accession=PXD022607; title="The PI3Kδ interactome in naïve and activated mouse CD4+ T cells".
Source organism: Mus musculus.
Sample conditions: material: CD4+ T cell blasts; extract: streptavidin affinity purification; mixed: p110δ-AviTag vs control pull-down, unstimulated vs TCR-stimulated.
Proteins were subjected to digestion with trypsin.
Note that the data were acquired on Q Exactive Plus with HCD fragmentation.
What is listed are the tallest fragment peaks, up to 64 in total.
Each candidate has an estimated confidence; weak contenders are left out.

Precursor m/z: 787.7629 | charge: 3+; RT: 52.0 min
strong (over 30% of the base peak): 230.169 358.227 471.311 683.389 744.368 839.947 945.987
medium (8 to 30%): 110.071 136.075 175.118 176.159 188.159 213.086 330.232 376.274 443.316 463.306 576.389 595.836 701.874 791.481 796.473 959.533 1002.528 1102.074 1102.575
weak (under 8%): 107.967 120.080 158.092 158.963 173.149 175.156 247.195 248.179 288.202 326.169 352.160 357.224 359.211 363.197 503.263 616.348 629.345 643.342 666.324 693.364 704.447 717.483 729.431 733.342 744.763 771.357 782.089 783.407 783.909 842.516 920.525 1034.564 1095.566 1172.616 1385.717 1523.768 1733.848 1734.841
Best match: [TMT6plex]-QIPDLYPDRNESQISK[TMT6plex] [confident]
Mods: a TMT 6/10/11-plex tag on the N-terminus and a TMT 6/10/11-plex tag on K16 | Molecular formula: C98[13C]8H171N25[15N]2O33 | Bonds covered: 13 of 15 | From protein: Shugoshin 2A (Sgo2a, Q7TSY8) | Species: Mus musculus
Identified fragments:
136.075  Imm-Y
213.086  int PD
230.169  whole tag
326.169  int IPD
330.232  a1
358.227  b1
376.274  y1
443.316  a2
463.306  y2
471.311  b2
576.389  y3
595.836  y8(2+)
683.389  b4
693.364  y10-NH3(2+)
701.874  y10(2+)
704.447  y4
782.089  prec-NH3(3+)
783.407  y11(2+)
783.909  y11(2+) isotope
791.481  y5
796.473  b5
839.947  y12(2+)
920.525  y6
945.987  y14(2+)
959.533  b6
1002.528  y15(2+)
1034.564  y7
1385.717  y10-NH3